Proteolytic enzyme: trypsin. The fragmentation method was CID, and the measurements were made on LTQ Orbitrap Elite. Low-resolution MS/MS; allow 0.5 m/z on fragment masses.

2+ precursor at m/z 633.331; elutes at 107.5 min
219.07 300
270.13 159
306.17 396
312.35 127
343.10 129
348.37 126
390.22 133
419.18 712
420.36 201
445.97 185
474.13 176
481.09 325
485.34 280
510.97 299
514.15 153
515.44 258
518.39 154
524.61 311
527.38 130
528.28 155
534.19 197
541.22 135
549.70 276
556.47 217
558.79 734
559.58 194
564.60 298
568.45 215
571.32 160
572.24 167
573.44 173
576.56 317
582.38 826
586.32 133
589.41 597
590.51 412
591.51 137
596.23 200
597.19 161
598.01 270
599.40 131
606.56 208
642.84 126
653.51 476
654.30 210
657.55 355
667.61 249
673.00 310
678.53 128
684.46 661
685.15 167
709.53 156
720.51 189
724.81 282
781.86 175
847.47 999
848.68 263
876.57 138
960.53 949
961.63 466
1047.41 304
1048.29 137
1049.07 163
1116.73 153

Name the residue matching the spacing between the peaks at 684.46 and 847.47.
That is a gap of 163.01, so it matches tyrosine (Y) (residue mass 163.06).

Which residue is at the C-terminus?
Leucine or isoleucine, symbol L/I.

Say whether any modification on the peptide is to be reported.
The answer is no.

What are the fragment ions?
| m/z | ion |
|---|---|
| 219.07 | y2+ +SL |
| 306.17 | y3+ +S |
| 419.18 | y4+ +L |
| 582.38 | y5+ +Y |
| 653.51 | y6+ +A |
| 485.34 | b4+ |
| 684.46 | b6+ +QA |
| 847.47 | b7+ +Y |
| 960.53 | b8+ +L |
| 1047.41 | b9+ +S |
| 596.23 | b5-NH3+ |
| 1116.73 | b10-H2O+ |
| 420.36 | y4+ isotope |
| 961.63 | b8+ isotope |
| 1048.29 | b9+ isotope |

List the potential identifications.
IQGWQAYLSSL
Confidence in the match: firm

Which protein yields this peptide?
Uridine 5'-monophosphate synthase (CFC21_050192, A0A9R1G4Z0, Triticum aestivum), residues 463 to 473.